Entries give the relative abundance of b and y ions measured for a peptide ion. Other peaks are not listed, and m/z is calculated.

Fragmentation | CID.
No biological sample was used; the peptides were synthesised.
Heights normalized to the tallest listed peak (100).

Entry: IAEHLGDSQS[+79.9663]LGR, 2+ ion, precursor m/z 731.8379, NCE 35
232.140(9) y2,311.171(2) b6++
314.171(5) b3,345.224(20) y3
364.160(3) y6++,368.685(1) b7++
412.201(1) b8++,421.674(5) y7++
451.230(34) b4,476.230(5) b9++
506.727(2) y9++,512.223(22) y4
559.729(23) b10++,564.314(100) b5
575.256(35) y10++,616.271(16) b11++
621.336(12) b6,639.777(26) y11++
640.281(28) y5,644.782(4) b12++
675.296(26) y12++,736.362(23) b7
823.394(4) b8,842.340(13) y7
899.362(73) y8,951.453(12) b9
1012.446(24) y9,1118.451(4) b10
1149.505(5) y10,1231.535(3) b11
1288.557(3) b12

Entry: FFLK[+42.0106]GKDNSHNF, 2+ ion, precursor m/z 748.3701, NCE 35
280.129(3) y2,295.144(14) b2
408.228(8) b3,417.188(6) y3
431.196(8) y7++,459.707(4) y8++
504.220(5) y4,544.760(11) y9++
578.334(14) b4,601.302(33) y10++
608.809(19) b10++,618.263(11) y5
635.355(5) b5,665.831(100) b11++
674.836(27) y11++,733.290(12) y6
763.450(2) b6,861.385(7) y7
878.477(12) b7,918.406(56) y8
992.520(7) b8,1079.552(8) b9
1088.512(21) y9,1201.596(10) y10
1216.611(17) b10

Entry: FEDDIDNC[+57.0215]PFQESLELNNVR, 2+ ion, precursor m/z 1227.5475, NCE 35
388.230(4) y3,502.273(19) y4
507.172(5) b4,615.357(27) y5
620.256(4) b5,735.283(7) b6
744.400(32) y6,803.388(2) y13++
849.326(7) b7,857.484(17) y7
860.410(2) y14++,917.923(2) y15++
944.516(47) y8,974.465(8) y16++
1009.357(20) b8,1031.979(1) y17++
1073.559(34) y9,1089.492(4) y18++
1154.013(1) y19++,1201.617(22) y10
1253.478(3) b10,1348.686(4) y11
1381.536(8) b11,1445.738(100) y12
1510.579(11) b12,1597.611(4) b13
1605.769(27) y13,1710.695(7) b14
1719.812(17) y14,1834.839(20) y15
1839.738(8) b15,1947.923(1) y16
1952.822(7) b16

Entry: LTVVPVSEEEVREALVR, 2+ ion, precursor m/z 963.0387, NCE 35
314.207(4) b3,387.271(2) y3
413.276(5) b4,458.309(26) y4
486.285(3) y8++,510.329(1) b5
550.807(15) y9++,587.351(12) y5
609.397(5) b6,615.328(3) y10++
658.844(6) y11++,669.867(2) b12++
708.378(5) y12++,734.388(2) b13++
743.452(20) y6,756.904(46) y13++
806.439(27) y14++,825.472(10) b8
826.449(6) b15++,842.521(29) y7
855.973(10) y15++,875.983(1) b16++
906.497(10) y16++,954.514(100) b9
971.563(6) y8,1083.557(10) b10
1100.606(13) y9,1182.625(7) b11
1229.648(2) y10,1316.680(5) y11
1338.726(16) b12,1415.749(2) y12
1467.769(21) b13,1512.802(33) y13
1538.806(4) b14,1611.870(2) y14
1651.890(5) b15,1750.958(29) b16

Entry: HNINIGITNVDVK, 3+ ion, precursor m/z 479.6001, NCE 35
147.113(4) y1,183.100(3) b3++
240.122(3) b4++,246.181(30) y2
252.109(11) b2,287.663(2) y5++
296.664(17) b5++,325.174(61) b6++
338.187(35) y6++,361.208(9) y3
365.193(6) b3,381.716(69) b7++
394.729(22) y7++,423.240(32) y8++
432.240(41) b8++,460.277(30) y4
479.236(4) b4,489.262(5) b9++
538.796(20) b10++,574.320(43) y5
592.320(27) b5,593.346(8) y11++
596.309(16) b11++,645.844(35) b12++
649.342(70) b6,650.367(22) y12++
675.367(100) y6,762.426(23) b7
788.451(24) y7,845.473(17) y8
863.473(1) b8

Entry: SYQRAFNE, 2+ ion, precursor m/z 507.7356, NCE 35
148.060(7) y1,251.103(28) b2
262.103(58) y2,377.188(2) b6++
379.161(4) b3,382.688(12) y6++
409.172(23) y3,434.209(41) b7++
464.220(6) y7++,480.209(20) y4
535.262(20) b4,606.299(38) b5
636.310(27) y5,753.368(100) b6
764.369(80) y6,867.411(41) b7

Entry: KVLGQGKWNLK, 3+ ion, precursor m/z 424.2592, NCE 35
147.113(3) y1,228.171(1) b2
260.197(2) y2,341.255(2) b3
344.711(1) y5++,373.221(2) y6++
374.240(2) y3,398.276(2) b4
437.251(1) y7++,465.761(15) y8++
522.303(88) y9++,526.335(1) b5
560.319(12) y4,562.832(4) b10++
571.838(100) y10++,583.356(2) b6
745.436(3) y6,897.531(1) b8
930.516(2) y8

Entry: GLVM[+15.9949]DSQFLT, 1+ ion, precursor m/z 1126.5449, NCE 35
532.244(3) b5,619.276(2) b6
747.334(12) b7,857.371(4) y7
894.403(34) b8,956.439(3) y8
1007.487(100) b9

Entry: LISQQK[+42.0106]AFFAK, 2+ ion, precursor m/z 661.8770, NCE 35
218.150(3) y2,227.175(6) b2
314.207(1) b3,365.218(14) y3
441.248(2) y7++,442.266(2) b4
505.277(5) y8++,512.287(15) y4
548.793(100) y9++,570.325(4) b5
583.324(13) y5,605.335(5) y10++
740.430(5) b6,753.429(12) y6
811.467(7) b7,881.488(17) y7
958.536(10) b8,1009.547(6) y8
1096.579(51) y9,1105.604(6) b9
1176.641(7) b10

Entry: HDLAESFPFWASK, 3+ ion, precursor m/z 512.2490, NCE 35
234.145(1) y2,305.182(1) y3
327.148(3) b6++,368.195(91) y6++
400.682(14) b7++,437.214(2) b4
441.729(6) y7++,449.209(4) b8++
485.245(5) y8++,491.261(3) y4
566.257(8) b5,615.783(3) b10++
638.330(5) y5,651.301(5) b11++
653.289(26) b6,694.817(2) b12++
735.382(100) y6,800.357(29) b7
882.451(2) y7

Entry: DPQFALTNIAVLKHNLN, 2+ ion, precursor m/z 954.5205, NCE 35
488.214(4) b4,497.247(8) y4
559.251(8) b5,625.342(10) y5
672.335(9) b6,675.399(5) y12++
710.917(2) y13++,738.426(15) y6
773.383(7) b7,774.930(6) b14++
784.451(4) y14++,831.952(17) b15++
837.494(9) y7,848.481(6) y15++
887.426(9) b8,888.494(62) b16++
897.007(100) y16++,908.531(15) y8
1000.510(9) b9,1021.615(4) y9
1071.547(10) b10,1135.658(8) y10
1170.615(13) b11,1236.706(10) y11
1283.699(8) b12,1349.790(7) y12
1420.827(4) y13,1567.896(3) y14

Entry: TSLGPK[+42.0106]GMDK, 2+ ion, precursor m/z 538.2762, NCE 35
189.087(7) b2,262.140(6) y2
302.171(4) b3,313.679(2) b6++
359.193(14) b4,387.694(4) y7++
393.180(2) y3,407.710(2) b8++
444.236(100) y8++,450.202(21) y4
465.223(2) b9++,487.752(10) y9++
620.307(1) y5,626.351(8) b6
717.360(38) y6,774.381(100) y7
814.413(4) b8,887.466(29) y8
929.440(14) b9

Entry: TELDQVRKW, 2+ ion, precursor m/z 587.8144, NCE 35
205.097(7) y1,231.098(31) b2
333.192(7) y2,344.182(7) b3
358.714(9) y5++,416.227(6) y6++
459.209(14) b4,472.769(100) y7++
485.769(14) b8++,489.293(21) y3
537.291(10) y8++,686.336(3) b6
716.420(42) y5,831.447(31) y6
842.437(18) b7,944.531(26) y7
970.532(14) b8